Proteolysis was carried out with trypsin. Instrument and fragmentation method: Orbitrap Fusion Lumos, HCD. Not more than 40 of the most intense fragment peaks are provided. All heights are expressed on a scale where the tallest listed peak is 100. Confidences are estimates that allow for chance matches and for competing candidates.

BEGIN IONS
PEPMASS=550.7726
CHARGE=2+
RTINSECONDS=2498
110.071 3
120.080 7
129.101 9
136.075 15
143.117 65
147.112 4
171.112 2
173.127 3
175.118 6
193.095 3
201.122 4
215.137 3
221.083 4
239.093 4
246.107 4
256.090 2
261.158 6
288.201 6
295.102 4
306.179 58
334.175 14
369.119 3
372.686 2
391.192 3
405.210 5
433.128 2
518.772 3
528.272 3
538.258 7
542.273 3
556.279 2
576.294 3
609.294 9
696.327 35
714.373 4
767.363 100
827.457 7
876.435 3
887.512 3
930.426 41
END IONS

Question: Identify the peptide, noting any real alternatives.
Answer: (+57.02)-LYASAFSER
Confidence in the match: fairly confident, 85%
Also possible: something unlisted - doubtful, 15%

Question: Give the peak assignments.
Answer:
  120.080 F immonium
  136.075 Y immonium
  143.117 a1
  171.112 b1
  175.118 y1
  306.179 a2
  334.175 b2
  391.192 y3
  405.210 b3
  538.258 y4
  609.294 y5
  696.327 y6
  767.363 y7
  930.426 y8

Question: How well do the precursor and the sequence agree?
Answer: m/z calculated: 550.7722. Resulting error: +0.7 ppm.